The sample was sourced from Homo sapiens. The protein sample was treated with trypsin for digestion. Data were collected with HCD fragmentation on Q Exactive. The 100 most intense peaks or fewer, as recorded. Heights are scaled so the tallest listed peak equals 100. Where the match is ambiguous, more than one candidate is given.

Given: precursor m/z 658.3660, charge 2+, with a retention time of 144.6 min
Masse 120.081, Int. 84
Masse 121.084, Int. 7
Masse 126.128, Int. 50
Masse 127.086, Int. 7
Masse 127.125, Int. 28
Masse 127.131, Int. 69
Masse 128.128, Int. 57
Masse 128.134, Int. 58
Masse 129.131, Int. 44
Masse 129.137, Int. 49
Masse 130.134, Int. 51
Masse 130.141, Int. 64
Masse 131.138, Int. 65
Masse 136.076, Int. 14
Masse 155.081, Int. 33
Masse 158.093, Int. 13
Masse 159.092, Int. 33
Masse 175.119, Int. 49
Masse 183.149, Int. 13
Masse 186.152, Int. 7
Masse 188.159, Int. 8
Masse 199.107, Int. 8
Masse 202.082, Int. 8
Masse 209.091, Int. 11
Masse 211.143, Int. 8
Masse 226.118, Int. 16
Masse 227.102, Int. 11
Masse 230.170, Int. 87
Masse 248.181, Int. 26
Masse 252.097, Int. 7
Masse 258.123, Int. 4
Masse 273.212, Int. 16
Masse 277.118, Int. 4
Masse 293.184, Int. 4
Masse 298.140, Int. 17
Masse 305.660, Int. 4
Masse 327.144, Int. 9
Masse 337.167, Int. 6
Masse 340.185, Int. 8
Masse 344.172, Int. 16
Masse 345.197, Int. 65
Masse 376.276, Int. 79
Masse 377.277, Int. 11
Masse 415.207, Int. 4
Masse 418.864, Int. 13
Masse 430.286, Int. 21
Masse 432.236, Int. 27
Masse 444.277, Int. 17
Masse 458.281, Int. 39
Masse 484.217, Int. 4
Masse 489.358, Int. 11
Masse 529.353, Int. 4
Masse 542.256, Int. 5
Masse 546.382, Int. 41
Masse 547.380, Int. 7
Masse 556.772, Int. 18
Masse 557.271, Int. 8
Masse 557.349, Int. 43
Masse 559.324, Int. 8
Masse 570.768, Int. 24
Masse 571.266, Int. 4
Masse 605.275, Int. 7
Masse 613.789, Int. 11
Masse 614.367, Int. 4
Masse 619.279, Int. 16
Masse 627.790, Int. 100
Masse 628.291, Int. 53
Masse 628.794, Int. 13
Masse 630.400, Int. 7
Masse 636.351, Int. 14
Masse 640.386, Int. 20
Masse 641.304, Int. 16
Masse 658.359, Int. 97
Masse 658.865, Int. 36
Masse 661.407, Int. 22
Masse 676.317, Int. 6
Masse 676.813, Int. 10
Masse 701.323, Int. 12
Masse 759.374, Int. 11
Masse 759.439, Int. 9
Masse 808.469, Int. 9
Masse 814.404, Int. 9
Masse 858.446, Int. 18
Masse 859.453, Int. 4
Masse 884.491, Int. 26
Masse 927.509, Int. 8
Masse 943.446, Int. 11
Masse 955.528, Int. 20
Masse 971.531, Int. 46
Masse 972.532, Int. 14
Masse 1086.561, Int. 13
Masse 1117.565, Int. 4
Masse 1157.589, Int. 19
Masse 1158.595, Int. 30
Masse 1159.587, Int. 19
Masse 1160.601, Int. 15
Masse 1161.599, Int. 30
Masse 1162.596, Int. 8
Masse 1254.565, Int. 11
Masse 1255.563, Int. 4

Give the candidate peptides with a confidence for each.
(+229.16)-DIVTPEAWR, 98%

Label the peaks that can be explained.
126.128 reporter, 127.125 reporter, 127.131 reporter, 128.128 reporter, 128.134 reporter, 129.131 reporter, 129.137 reporter, 130.134 reporter, 130.141 reporter, 131.138 reporter, 158.093 y1-17, 159.092 immonium W, 175.119 y1, 230.170 whole tag, 298.140 int. PEA, 344.172 y2-17, 345.197 b1, 415.207 y3-17, 430.286 a2, 432.236 y3, 458.281 b2, 484.217 int. PEAW, 529.353 a3, 557.349 b3, 640.386 b4-18, 641.304 y5-17, 658.359 prec(2+), 658.865 prec(2+) isotope, 759.374 y6, 858.446 y7, 859.453 y7 isotope, 884.491 b6, 955.528 b7, 971.531 y8, 972.532 y8 isotope

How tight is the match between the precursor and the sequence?
The calculated m/z comes out at 658.3640, for an error of +3.0 ppm.